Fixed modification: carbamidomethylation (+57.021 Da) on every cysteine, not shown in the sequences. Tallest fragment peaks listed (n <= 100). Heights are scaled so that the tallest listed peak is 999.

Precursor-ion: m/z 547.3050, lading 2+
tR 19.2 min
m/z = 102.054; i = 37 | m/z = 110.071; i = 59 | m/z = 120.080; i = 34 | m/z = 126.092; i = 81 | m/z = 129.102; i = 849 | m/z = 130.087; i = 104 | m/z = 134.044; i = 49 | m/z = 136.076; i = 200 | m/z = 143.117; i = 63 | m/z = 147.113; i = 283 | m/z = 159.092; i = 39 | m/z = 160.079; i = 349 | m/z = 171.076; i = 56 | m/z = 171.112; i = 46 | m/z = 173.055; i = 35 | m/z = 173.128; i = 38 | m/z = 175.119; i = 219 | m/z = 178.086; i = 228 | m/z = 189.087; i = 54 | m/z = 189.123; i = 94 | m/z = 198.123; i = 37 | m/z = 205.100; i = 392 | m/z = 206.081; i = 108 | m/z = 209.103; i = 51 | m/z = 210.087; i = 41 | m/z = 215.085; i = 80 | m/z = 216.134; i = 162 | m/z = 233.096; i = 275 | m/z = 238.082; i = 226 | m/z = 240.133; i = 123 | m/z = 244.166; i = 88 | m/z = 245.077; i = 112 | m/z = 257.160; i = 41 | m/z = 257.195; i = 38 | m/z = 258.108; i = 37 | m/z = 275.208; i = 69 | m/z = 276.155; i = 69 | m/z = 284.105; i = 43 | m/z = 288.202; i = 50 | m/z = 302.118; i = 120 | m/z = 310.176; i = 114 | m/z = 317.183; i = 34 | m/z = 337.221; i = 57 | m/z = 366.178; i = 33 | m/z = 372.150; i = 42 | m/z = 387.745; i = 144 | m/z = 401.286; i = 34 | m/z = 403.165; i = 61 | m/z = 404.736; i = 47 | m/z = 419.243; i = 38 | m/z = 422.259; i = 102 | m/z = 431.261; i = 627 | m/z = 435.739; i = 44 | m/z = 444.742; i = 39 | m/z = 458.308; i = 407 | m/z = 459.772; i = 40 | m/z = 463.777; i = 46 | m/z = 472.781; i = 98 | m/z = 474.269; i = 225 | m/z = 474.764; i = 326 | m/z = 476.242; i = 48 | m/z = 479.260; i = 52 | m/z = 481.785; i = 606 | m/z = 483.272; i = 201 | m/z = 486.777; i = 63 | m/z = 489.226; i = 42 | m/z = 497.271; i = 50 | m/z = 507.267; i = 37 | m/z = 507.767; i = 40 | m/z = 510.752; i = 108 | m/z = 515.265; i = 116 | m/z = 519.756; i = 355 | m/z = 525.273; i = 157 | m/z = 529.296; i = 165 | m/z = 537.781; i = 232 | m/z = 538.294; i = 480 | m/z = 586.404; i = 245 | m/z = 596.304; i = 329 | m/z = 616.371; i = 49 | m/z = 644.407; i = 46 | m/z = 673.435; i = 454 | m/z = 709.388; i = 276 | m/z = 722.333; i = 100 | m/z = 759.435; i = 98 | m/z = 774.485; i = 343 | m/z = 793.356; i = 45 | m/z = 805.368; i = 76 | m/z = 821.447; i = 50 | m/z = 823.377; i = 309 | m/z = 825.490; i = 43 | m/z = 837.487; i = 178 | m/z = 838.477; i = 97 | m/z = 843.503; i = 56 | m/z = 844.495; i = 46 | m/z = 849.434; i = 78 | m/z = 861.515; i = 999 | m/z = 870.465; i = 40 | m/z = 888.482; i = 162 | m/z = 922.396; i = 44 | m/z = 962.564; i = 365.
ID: MTSTSKGILR
Confidence: 0.99
Runners-up: -
Modifications: none
Calculated mass: 1092.5961 Da
Share of listed intensity explained: 42%
Observed mass: 1092.595 Da
Order not fixed by the main ion series: none
Ions assigned: y1 = 175.119; y2 = 288.202; y3 = 401.286; y4 = 458.308; y5 = 586.404; y6 = 673.435; y6²⁺ = 337.221; y7 = 774.485; y7²⁺ = 387.745; y8 = 861.515; y8²⁺ = 431.261; y9 = 962.564; y9²⁺ = 481.785; b2 = 233.096; y8-H2O = 843.503; y8-NH3 = 844.495; y8-H2O²⁺ = 422.259; y9-H2O²⁺ = 472.781; b2-H2O = 215.085; b3-H2O = 302.118; b4-H2O = 403.165; a2 = 205.100; GI-CO internal = 143.117; TS-H2O internal = 171.076; GI internal = 171.112; TS internal = 189.087; SK-H2O internal = 198.123; SK internal = 216.134; TSK internal = 317.183

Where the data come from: Sample details: run type: standard. How were the ions fragmented? By HCD. Source: synthetic peptides.